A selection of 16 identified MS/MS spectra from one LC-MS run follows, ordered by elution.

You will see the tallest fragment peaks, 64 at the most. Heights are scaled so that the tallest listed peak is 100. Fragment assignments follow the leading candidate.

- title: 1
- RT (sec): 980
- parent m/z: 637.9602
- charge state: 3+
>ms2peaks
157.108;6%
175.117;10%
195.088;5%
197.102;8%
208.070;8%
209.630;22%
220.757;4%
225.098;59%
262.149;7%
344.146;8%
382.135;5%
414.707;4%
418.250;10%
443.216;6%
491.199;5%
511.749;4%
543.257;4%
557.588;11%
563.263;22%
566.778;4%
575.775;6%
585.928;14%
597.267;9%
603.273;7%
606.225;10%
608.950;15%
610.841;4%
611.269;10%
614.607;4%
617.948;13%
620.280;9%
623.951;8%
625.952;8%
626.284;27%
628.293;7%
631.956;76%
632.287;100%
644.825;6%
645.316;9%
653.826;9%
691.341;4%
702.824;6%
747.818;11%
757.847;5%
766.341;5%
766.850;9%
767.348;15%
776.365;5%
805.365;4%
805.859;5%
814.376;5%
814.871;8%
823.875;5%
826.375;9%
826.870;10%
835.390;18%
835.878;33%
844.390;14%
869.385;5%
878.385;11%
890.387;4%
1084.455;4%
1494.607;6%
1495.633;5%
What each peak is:
* 632.287 = prec-NH3^3
* 631.956 = prec-H2O^3
* 225.098 = b2
* 835.878 = y15-NH3^2
* 563.263 = y15^3
* 209.630 = y3^2
* 835.390 = y15-H2O^2
* 767.348 = y14-NH3^2
* 608.950 = y16^3
* 844.390 = y15^2
* 747.818 = b14^2
* 175.117 = y1
* 606.225 = b5
* 418.250 = y3
* 611.269 = b11^2
* 645.316 = y12-NH3^2
* 653.826 = y12^2
* 766.850 = y14-H2O^2
* 197.102 = a2
* 344.146 = b3-H2O
* 262.149 = y2
* 575.775 = y11^2
* 644.825 = y12-H2O^2
* 1494.607 = b14
* 157.108 = y1-H2O
* 443.216 = y8^2
* 702.824 = y13-NH3^2
* 195.088 = GH internal
* 491.199 = b4
* 382.135 = HED internal
* 869.385 = b16^2
* 511.749 = y9^2
* 1084.455 = b10
* 691.341 = y6
* 890.387 = b8
* 414.707 = y7^2
* 566.778 = y11-H2O^2
Assignment: SHHEDRAGHGHSADRSR
Estimated confidence: secure
Modified residues: none | Bonds covered: 12 of 16 | Protein's organism: Homo sapiens | Residues the ladder does not order: H3-E4, A7-G8, S12-D14

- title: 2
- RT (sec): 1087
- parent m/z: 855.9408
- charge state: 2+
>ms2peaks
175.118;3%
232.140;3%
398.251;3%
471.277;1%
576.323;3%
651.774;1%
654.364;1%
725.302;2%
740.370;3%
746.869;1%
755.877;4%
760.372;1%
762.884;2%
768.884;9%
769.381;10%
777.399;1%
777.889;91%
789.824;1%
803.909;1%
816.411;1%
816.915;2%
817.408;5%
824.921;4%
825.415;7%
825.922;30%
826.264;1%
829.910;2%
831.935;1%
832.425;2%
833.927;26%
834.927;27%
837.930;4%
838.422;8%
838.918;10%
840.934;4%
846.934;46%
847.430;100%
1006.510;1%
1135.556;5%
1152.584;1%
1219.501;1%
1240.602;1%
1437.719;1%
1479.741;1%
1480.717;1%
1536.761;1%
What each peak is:
* 847.430 = prec-NH3^2
* 846.934 = prec-H2O^2
* 769.381 = b14^2 13C
* 768.884 = b14^2
* 1135.556 = b10
* 232.140 = y2
* 576.323 = y5
* 175.118 = y1
* 398.251 = b4
* 740.370 = b13^2
* 760.372 = b14-NH3^2
* 1479.741 = b13
* 471.277 = y4-H2O
* 1006.510 = b9
* 654.364 = b6
* 1536.761 = b14
Assignment: AGLRQQSHQESTRGR
Estimated confidence: probable
Modified residues: none | Bonds covered: 6 of 14 | Protein's organism: Homo sapiens | Residues the ladder does not order: A1-R4, S7-Q9, S11-R13

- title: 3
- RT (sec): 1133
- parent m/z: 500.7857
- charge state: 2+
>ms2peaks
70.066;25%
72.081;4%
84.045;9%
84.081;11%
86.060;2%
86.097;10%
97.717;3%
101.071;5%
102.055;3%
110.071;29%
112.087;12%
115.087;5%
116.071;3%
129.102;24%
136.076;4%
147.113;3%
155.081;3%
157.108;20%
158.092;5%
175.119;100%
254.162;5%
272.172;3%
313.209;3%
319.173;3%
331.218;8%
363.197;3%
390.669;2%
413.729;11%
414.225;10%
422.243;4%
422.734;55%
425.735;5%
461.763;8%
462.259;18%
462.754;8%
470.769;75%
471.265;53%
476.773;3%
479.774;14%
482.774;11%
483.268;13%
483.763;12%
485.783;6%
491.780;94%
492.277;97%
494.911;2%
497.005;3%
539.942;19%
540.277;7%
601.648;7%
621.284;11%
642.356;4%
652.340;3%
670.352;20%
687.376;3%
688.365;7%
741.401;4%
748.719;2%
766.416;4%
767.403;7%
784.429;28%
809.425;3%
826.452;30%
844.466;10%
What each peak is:
* 175.119 = y1
* 492.277 = prec-NH3^2
* 491.780 = prec-H2O^2
* 422.734 = y7^2
* 826.452 = b7
* 70.066 = Imm-P
* 157.108 = y1-H2O
* 670.352 = b6
* 112.087 = Imm-R-NH3
* 413.729 = b7^2
* 414.225 = y7-NH3^2
* 86.097 = Imm-L/I
* 844.466 = y7
* 84.045 = Imm-E-H2O
* 331.218 = y2
* 158.092 = y1-NH3
* 254.162 = b2
* 642.356 = a6
* 809.425 = b7-NH3
* 102.055 = Imm-E
* 313.209 = y2-H2O
* 652.340 = b6-H2O
Assignment: RPSSLERR
Estimated confidence: probable
Modified residues: none | Bonds covered: 4 of 7 | Protein's organism: Homo sapiens | Residues the ladder does not order: S3-E6

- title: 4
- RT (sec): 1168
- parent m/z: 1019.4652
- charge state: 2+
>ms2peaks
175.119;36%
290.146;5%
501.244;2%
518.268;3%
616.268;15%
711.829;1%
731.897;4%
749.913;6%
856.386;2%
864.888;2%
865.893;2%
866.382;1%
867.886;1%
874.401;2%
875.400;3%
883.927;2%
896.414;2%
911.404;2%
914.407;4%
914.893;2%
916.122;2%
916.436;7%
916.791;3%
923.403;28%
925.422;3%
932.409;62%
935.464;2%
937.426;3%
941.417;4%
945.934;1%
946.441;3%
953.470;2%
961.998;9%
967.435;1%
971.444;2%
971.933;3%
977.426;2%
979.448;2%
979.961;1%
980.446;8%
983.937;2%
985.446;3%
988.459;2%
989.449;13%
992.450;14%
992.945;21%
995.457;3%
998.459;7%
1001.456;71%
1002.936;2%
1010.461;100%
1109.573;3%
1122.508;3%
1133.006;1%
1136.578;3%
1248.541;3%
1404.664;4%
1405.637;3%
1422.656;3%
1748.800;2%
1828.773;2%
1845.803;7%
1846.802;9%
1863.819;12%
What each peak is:
* 1010.461 = prec-H2O^2
* 932.409 = b16^2
* 175.119 = y1
* 923.403 = b16-H2O^2
* 616.268 = b5
* 1863.819 = b16
* 1846.802 = b16-NH3
* 1845.803 = b16-H2O
* 916.436 = b8
* 290.146 = y2
* 1404.664 = y12-H2O
* 1422.656 = y12
* 946.441 = y16-NH3^2
* 985.446 = y8
* 1405.637 = y12-NH3
* 1122.508 = y9
* 501.244 = b4
* 865.893 = b15-H2O^2
* 1748.800 = b15
* 866.382 = b15-NH3^2
* 711.829 = y12^2
* 945.934 = y16-H2O^2
* 967.435 = y8-H2O
Assignment: EQSRDGSRHPGFHQEDR
Estimated confidence: probable
Modified residues: none | Bonds covered: 6 of 16 | Protein's organism: Homo sapiens | Residues the ladder does not order: E1-R4, G6-R8, P10-E15

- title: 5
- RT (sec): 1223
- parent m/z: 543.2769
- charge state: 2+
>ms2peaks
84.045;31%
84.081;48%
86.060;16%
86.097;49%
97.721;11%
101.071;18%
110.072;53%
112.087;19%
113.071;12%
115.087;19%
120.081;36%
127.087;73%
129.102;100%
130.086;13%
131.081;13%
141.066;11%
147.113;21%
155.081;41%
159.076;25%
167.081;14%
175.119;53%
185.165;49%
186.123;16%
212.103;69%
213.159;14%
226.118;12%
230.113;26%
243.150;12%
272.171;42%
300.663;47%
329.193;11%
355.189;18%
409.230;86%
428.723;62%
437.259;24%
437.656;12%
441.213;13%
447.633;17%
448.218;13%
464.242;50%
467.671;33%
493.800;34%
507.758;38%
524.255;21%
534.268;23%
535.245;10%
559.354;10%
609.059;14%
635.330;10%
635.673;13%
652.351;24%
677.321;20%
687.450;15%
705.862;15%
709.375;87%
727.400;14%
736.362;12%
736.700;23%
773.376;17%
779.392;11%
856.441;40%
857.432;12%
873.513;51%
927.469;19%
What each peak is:
* 709.375 = y6
* 409.230 = y3
* 212.103 = b3-H2O
* 428.723 = y7^2
* 175.119 = y1
* 110.072 = Imm-H
* 464.242 = y8^2
* 84.081 = Imm-K-NH3
* 272.171 = y2
* 856.441 = y7
* 507.758 = y9^2
* 120.081 = Imm-F
* 230.113 = b3
* 159.076 = b2
* 652.351 = y5
* 534.268 = prec-H2O^2
* 524.255 = y4
* 677.321 = b7
* 927.469 = y8
* 112.087 = Imm-R-NH3
* 355.189 = y6^2
* 186.123 = GK internal
* 448.218 = FGKD internal
* 131.081 = a2
* 141.066 = b2-H2O
* 635.330 = y5-NH3
Assignment: ASAFGKDHPR
Estimated confidence: secure
Modified residues: none | Bonds covered: 9 of 9 | Protein's organism: Homo sapiens | Residues the ladder does not order: none

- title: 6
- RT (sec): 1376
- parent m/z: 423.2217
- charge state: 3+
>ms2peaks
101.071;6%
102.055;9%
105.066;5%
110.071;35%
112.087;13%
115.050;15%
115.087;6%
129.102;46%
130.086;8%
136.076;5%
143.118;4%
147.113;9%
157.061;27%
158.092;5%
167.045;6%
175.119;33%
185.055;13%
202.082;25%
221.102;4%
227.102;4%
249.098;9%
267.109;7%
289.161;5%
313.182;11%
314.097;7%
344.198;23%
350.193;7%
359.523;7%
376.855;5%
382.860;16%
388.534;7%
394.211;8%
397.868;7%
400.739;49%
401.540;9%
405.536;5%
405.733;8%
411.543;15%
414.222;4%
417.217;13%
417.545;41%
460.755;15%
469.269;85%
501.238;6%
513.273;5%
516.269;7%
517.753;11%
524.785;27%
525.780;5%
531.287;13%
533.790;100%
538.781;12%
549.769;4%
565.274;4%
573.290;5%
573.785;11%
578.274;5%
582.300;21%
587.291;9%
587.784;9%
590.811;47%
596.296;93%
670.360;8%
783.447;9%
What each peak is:
* 533.790 = y8^2
* 469.269 = y7^2
* 400.739 = y6^2
* 590.811 = y9^2
* 417.545 = prec-NH3^3
* 110.071 = Imm-H
* 175.119 = y1
* 524.785 = y8-H2O^2
* 202.082 = b2
* 344.198 = y5^2
* 582.300 = y9-NH3^2
* 460.755 = y7-NH3^2
* 185.055 = b2-NH3
* 417.217 = prec-H2O^3
* 112.087 = Imm-R-NH3
* 531.287 = y4
* 313.182 = y7^3
* 102.055 = Imm-E
* 249.098 = EH-H2O internal
* 783.447 = y6-NH3
* 670.360 = y5-NH3
* 394.211 = y9^3
* 314.097 = b3-NH3
* 267.109 = EH internal
* 513.273 = y4-H2O
* 289.161 = y2
* 158.092 = y1-NH3
Assignment: SNEHIRELNR
Estimated confidence: secure
Modified residues: none | Bonds covered: 8 of 9 | Protein's organism: Homo sapiens | Residues the ladder does not order: E7-L8

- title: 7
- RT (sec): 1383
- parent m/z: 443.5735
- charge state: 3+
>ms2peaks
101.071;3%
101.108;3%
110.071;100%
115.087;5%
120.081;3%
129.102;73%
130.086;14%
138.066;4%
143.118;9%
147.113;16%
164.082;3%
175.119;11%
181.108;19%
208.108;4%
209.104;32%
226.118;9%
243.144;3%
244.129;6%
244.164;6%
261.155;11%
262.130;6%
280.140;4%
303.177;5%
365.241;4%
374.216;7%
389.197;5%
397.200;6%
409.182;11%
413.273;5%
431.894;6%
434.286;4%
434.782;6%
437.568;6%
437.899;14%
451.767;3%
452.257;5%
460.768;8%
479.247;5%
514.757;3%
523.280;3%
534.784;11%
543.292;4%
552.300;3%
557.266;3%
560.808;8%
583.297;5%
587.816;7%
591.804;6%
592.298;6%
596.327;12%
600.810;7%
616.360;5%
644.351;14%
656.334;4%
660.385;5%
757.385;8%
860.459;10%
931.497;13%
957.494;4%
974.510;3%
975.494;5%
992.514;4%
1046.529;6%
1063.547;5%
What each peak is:
* 110.071 = Imm-H
* 129.102 = y1-H2O
* 209.104 = b2
* 181.108 = a2
* 147.113 = y1
* 130.086 = y1-NH3
* 437.899 = prec-NH3^3
* 596.327 = y10^2
* 409.182 = b4
* 261.155 = y2
* 534.784 = b9^2
* 560.808 = y9^2
* 460.768 = y7^2
* 587.816 = y10-NH3^2
* 262.130 = b3-H2O
* 591.804 = b10^2
* 397.200 = b7^2
* 437.568 = prec-H2O^3
* 244.129 = y2-NH3
* 452.257 = y7-NH3^2
* 280.140 = b3
* 451.767 = y7-H2O^2
* 552.300 = y9-NH3^2
* 120.081 = Imm-F
* 243.144 = y2-H2O
* 101.108 = Imm-K
Assignment: HAAELRDFKNK
Estimated confidence: secure
Modified residues: none | Bonds covered: 7 of 10 | Protein's organism: Homo sapiens | Residues the ladder does not order: L5-D7, F8-K9

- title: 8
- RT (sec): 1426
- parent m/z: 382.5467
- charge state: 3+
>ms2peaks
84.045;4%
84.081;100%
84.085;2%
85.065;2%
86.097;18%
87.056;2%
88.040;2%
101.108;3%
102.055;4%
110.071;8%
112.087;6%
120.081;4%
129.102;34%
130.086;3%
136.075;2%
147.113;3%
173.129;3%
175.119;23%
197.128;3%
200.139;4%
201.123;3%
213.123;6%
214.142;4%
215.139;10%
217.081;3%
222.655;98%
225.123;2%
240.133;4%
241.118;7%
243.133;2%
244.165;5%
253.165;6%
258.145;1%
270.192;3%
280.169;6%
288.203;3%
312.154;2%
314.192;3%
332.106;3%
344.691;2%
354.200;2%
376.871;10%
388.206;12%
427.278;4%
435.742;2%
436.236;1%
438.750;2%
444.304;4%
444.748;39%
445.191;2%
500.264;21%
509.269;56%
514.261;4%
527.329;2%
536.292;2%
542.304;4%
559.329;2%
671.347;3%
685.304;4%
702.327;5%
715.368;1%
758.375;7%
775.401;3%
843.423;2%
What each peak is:
* 84.081 = Imm-K-NH3
* 222.655 = y3^2
* 509.269 = y8^2
* 444.748 = y7^2
* 175.119 = y1
* 500.264 = y8-H2O^2
* 86.097 = Imm-L/I
* 388.206 = y6^2
* 376.871 = prec-NH3^3
* 215.139 = EL-CO internal
* 758.375 = y6-NH3
* 241.118 = b2-NH3
* 280.169 = y4^2
* 112.087 = Imm-R-NH3
* 702.327 = b6
* 214.142 = y3-NH3^2
* 542.304 = y4-NH3
* 102.055 = Imm-E
* 685.304 = b6-NH3
* 444.304 = y3
* 240.133 = b2-H2O
* 84.045 = Imm-E-H2O
* 514.261 = EDIR internal
* 427.278 = y3-NH3
* 314.192 = y2-NH3
* 201.123 = LS internal
* 332.106 = SED internal
* 671.347 = y5-NH3
* 173.129 = LS-CO internal
* 270.192 = IR internal
* 775.401 = y6
* 217.081 = SE internal
* 101.108 = a1
* 243.133 = EL internal
* 435.742 = y7-H2O^2
* 354.200 = b3-NH3
* 88.040 = Imm-D
* 344.691 = y5^2
* 225.123 = EL-H2O internal
* 445.191 = LSED internal
* 559.329 = y4
* 258.145 = b2
* 436.236 = y7-NH3^2
Assignment: KELSEDIRR
Estimated confidence: secure
Modified residues: none | Bonds covered: 7 of 8 | Protein's organism: Homo sapiens | Residues the ladder does not order: I7-R8

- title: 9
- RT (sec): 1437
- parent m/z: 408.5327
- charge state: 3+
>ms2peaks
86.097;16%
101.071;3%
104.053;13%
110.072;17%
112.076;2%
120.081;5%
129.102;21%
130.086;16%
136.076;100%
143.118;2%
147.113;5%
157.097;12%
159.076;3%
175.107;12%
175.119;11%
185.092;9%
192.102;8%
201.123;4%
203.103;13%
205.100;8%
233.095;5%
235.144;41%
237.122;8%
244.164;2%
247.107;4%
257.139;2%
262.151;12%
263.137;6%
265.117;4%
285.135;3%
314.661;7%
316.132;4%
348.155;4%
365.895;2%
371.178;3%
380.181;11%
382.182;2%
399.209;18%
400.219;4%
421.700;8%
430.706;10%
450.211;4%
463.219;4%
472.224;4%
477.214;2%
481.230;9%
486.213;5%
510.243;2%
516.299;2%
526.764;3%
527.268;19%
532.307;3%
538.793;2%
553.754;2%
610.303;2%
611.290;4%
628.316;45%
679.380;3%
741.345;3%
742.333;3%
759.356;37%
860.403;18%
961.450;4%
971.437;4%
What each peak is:
* 136.076 = Imm-Y
* 628.316 = y5
* 235.144 = a2
* 759.356 = y6
* 527.268 = y4
* 860.403 = y7
* 399.209 = y3
* 110.072 = Imm-H
* 104.053 = Imm-M
* 203.103 = TT internal
* 175.107 = TT-CO internal
* 262.151 = y2
* 175.119 = y1
* 380.181 = y6^2
* 430.706 = y7^2
* 185.092 = TT-H2O internal
* 481.230 = y8^2
* 205.100 = TM-CO internal
* 237.122 = YT-CO internal
* 421.700 = y7-H2O^2
* 314.661 = y5^2
* 263.137 = b2
* 233.095 = TM internal
* 472.224 = y8-H2O^2
* 611.290 = y5-NH3
* 961.450 = y8
* 247.107 = YT-H2O internal
* 265.117 = YT internal
* 101.071 = Imm-Q
* 742.333 = y6-NH3
* 371.178 = y6-H2O^2
* 741.345 = y6-H2O
* 553.754 = y9-H2O^2
* 610.303 = y5-H2O
* 510.243 = y4-NH3
* 382.182 = y3-NH3
Assignment: VYTTMTQHSR
Estimated confidence: secure
Modified residues: none | Bonds covered: 8 of 9 | Protein's organism: Homo sapiens | Residues the ladder does not order: V1-Y2

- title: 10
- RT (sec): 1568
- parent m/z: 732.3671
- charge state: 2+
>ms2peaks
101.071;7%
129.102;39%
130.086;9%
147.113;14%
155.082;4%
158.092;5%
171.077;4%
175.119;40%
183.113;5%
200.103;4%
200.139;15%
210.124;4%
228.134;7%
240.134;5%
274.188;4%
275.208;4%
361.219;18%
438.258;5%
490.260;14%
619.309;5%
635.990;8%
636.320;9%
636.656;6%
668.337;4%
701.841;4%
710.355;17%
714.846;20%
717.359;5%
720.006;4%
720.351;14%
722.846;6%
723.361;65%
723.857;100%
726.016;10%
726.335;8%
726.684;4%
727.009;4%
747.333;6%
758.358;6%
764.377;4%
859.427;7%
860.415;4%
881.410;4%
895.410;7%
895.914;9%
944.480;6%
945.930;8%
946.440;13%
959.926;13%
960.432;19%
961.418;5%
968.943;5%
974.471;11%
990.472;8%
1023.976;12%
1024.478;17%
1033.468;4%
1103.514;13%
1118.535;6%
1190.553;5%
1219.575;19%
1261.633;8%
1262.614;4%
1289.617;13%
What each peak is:
* 723.857 = prec-NH3^2
* 723.361 = prec-H2O^2
* 175.119 = y1
* 1219.575 = y10-NH3
* 361.219 = y3
* 200.139 = a2
* 490.260 = y4
* 720.351 = y6
* 1289.617 = b11
* 1103.514 = b9
* 974.471 = b8
* 990.472 = y8-NH3
* 101.071 = a1
* 228.134 = b2
* 859.427 = y7-NH3
* 1118.535 = y9-NH3
* 158.092 = y1-NH3
* 1190.553 = b10
* 619.309 = y5
* 274.188 = y2
* 668.337 = y11^2
* 210.124 = b2-H2O
Assignment: QVTQMRTEESVR
Estimated confidence: secure
Modified residues: none | Bonds covered: 8 of 11 | Protein's organism: Homo sapiens | Residues the ladder does not order: T3-R6

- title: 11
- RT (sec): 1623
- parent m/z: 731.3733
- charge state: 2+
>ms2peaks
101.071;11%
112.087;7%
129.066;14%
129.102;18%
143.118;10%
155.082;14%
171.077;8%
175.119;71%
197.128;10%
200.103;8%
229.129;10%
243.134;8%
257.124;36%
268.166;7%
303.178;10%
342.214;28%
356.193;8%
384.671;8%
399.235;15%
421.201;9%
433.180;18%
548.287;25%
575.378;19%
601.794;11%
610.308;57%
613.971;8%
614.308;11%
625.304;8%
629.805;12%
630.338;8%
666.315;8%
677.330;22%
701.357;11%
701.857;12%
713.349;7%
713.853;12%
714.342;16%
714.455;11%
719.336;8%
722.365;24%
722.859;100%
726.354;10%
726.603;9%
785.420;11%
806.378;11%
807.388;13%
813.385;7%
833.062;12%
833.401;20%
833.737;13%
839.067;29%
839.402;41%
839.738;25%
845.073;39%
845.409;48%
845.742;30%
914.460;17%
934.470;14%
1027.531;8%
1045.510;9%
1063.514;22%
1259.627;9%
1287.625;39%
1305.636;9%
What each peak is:
* 722.859 = prec-NH3^2
* 175.119 = y1
* 610.308 = y9^2
* 1287.625 = b10
* 548.287 = y4
* 722.365 = prec-H2O^2
* 1063.514 = y8
* 677.330 = y5
* 914.460 = b7
* 399.235 = b3
* 934.470 = y7
* 806.378 = y6
* 785.420 = b6
* 601.794 = y9-NH3^2
* 1259.627 = a10
* 1045.510 = y8-H2O
* 243.134 = b2
* 666.315 = y10-NH3^2
* 112.087 = Imm-R-NH3
Assignment: IEREKEELMER
Estimated confidence: secure
Modified residues: none | Bonds covered: 7 of 10 | Residues the ladder does not order: I1-E2, L8-E10

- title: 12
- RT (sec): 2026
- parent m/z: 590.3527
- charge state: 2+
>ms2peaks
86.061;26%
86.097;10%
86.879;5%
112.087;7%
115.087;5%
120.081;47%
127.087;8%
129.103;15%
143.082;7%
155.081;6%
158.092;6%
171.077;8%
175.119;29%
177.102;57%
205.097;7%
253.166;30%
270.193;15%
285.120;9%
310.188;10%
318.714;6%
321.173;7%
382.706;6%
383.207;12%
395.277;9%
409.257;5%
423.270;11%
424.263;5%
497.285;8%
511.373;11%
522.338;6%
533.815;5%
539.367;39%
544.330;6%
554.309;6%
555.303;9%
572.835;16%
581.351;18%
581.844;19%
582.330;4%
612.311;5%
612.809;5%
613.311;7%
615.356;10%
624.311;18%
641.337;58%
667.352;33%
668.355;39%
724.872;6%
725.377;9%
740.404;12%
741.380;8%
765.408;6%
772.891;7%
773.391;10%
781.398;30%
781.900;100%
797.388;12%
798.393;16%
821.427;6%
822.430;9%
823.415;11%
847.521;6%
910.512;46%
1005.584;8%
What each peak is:
* 641.337 = y6
* 910.512 = y9
* 539.367 = b5
* 253.166 = b2-NH3
* 175.119 = y1
* 581.844 = prec-NH3^2
* 581.351 = prec-H2O^2
* 624.311 = y6-NH3
* 270.193 = b2
* 740.404 = y7
* 423.270 = b4-NH3
* 511.373 = a5
* 310.188 = b3-NH3
* 86.097 = Imm-L/I
* 1005.584 = b10
* 112.087 = Imm-R-NH3
* 321.173 = y6^2
* 522.338 = b5-NH3
* 847.521 = b8
* 318.714 = b6^2
* 158.092 = y1-NH3
* 533.815 = y10^2
* 424.263 = b8^2
Assignment: IRGLVPPNASR
Estimated confidence: secure
Modified residues: none | Bonds covered: 7 of 10 | Protein's organism: Homo sapiens | Residues the ladder does not order: G3-L4, P7-N8, A9-S10

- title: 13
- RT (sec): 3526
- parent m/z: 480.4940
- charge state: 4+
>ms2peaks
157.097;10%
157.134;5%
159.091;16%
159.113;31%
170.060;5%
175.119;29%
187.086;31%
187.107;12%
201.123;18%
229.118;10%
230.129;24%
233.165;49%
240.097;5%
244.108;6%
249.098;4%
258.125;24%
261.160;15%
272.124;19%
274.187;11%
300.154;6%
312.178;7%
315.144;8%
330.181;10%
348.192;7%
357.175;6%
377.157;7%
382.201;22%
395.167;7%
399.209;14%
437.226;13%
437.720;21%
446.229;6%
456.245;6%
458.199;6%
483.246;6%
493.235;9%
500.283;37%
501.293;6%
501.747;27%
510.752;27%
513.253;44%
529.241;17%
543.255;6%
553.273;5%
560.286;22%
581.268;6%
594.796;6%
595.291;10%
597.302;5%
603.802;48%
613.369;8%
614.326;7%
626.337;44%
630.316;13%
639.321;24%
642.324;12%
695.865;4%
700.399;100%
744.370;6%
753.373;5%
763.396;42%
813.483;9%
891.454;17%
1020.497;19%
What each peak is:
* 175.119 = y1
* 639.321 = y10^2
* 529.241 = b4
* 159.091 = Imm-W
* 630.316 = y10-H2O^2
* 642.324 = b5
* 614.326 = a5
* 744.370 = y12-H2O^2
* 753.373 = y12^2
* 695.865 = y11^2
Assignment: WLNDLLC[Carbamidomethyl]LDC[Carbamidomethyl]LNITR
Estimated confidence: probable
Modified residues: carbamidomethylation on C7 and carbamidomethylation on C10 | Bonds covered: 4 of 14 | Protein's organism: Homo sapiens | Residues the ladder does not order: W1-N3, L6-T14

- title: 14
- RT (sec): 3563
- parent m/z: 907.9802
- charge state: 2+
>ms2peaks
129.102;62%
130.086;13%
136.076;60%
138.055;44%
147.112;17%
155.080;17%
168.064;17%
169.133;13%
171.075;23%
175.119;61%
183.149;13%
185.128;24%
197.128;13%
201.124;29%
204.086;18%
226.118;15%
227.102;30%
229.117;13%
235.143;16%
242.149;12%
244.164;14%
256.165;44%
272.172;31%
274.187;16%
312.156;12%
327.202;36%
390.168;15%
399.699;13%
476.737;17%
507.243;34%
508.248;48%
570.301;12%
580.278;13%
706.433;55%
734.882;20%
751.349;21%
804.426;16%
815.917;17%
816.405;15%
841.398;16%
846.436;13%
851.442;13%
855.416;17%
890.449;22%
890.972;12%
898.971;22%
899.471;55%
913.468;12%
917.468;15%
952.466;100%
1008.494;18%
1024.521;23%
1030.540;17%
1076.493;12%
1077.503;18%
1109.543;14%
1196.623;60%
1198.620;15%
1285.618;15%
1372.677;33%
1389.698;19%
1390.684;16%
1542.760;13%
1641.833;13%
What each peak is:
* 175.119 = y1
* 136.076 = Imm-Y
* 706.433 = y5
* 899.471 = prec-NH3^2
* 256.165 = b3
* 327.202 = b4
* 1372.677 = y11-NH3
* 185.128 = b2
* 1024.521 = y8-NH3
* 898.971 = prec-H2O^2
* 1389.698 = y11
* 815.917 = y14^2
* 274.187 = y2
* 804.426 = y6-NH3
* 1285.618 = y10-NH3
* 851.442 = y15^2
* 1542.760 = y13-NH3
* 242.149 = AAV internal
Assignment: LAAAVSNFGYDLYRVR
Estimated confidence: secure
Modified residues: none | Bonds covered: 8 of 15 | Residues the ladder does not order: S6-D11, L12-R14

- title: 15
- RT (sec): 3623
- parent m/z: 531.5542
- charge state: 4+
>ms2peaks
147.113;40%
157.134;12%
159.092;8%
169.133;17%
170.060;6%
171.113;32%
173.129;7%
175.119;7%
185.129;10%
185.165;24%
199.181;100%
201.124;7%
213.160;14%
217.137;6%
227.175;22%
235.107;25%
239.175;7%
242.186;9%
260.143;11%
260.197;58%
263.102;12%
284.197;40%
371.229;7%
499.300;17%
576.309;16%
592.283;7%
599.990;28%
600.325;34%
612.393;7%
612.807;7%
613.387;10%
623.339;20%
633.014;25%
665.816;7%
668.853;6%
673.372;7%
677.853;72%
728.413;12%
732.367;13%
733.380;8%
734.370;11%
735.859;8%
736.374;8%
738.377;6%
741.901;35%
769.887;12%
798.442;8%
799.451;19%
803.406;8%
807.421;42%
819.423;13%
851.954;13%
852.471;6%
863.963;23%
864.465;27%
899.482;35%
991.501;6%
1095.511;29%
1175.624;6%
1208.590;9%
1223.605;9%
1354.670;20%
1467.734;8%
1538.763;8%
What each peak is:
* 199.181 = a2
* 677.853 = y11^2
* 260.197 = y2
* 807.421 = y13^2
* 147.113 = y1
* 284.197 = IVA internal
* 741.901 = y12^2
* 899.482 = y15^2
* 600.325 = y15^3 13C
* 171.113 = VA internal
* 599.990 = y15^3
* 864.465 = y14^2 13C
* 235.107 = AY internal
* 633.014 = y16^3
* 185.165 = IV-CO internal
* 863.963 = y14^2
* 227.175 = b2
* 623.339 = y5
* 576.309 = y14^3
* 213.160 = IV internal
* 732.367 = PSRLYD internal
* 157.134 = AL-CO internal
* 260.143 = MK internal
* 185.129 = AL internal
* 242.186 = y2-H2O
* 733.380 = y12-NH3^2
* 371.229 = y3-H2O
* 668.853 = y11-H2O^2
Assignment: LIVALMKPSRLYDAYELK
Estimated confidence: secure
Modified residues: none | Bonds covered: 9 of 17 | Protein's organism: Homo sapiens | Residues the ladder does not order: P8-D13, A14-E16

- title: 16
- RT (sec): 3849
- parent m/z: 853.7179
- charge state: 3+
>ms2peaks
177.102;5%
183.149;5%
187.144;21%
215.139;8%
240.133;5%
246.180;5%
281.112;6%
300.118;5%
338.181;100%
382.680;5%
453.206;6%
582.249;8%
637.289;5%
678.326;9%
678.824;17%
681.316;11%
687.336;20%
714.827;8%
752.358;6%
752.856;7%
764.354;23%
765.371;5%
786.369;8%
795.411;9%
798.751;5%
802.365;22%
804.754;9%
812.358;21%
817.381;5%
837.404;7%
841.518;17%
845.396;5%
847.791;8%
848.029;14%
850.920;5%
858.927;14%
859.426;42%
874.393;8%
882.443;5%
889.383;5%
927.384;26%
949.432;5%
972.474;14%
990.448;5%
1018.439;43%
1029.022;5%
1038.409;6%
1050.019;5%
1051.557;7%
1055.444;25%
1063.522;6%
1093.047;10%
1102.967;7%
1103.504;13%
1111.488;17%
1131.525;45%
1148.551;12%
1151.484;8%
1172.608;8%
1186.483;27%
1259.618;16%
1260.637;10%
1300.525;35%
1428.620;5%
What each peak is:
* 338.181 = y2
* 1131.525 = b10
* 1018.439 = b9
* 1300.525 = y10
* 1186.483 = y9
* 927.384 = y7
* 1055.444 = y8
* 802.365 = b7
* 812.358 = y6
* 687.336 = b6
* 678.824 = b12-NH3^2
* 1111.488 = b19^2
* 1259.618 = b11
* 681.316 = y5
* 678.326 = b12-H2O^2
* 786.369 = y19^3
* 874.393 = b15^2
* 582.249 = y4
* 1102.967 = b19-NH3^2
* 752.856 = b13^2
* 1038.409 = y8-NH3
* 453.206 = y3
* 990.448 = a9
* 1428.620 = y11
Assignment: SDQSRLDSELKNMQDMVEDYR
Estimated confidence: secure
Modified residues: none | Bonds covered: 14 of 20 | Protein's organism: Homo sapiens | Residues the ladder does not order: S1-D2, Q3-L6, S8-E9, Y20-R21

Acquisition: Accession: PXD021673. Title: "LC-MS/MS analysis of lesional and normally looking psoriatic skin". The specimen is from Homo sapiens. Punch biopsies homogenised in liquid nitrogen, SDC lysis with TCEP/chloroacetamide, trypsin digestion, SDB-RPS StageTip cleanup; nano-LC on C18 column (55 min gradient), Q Exactive Plus DDA with HCD, label-free MaxQuant quantification. Sample conditions: material: healthy skin; clinical group: healthy volunteer. Peptides were generated by digestion with trypsin. Ions fragmented via HCD.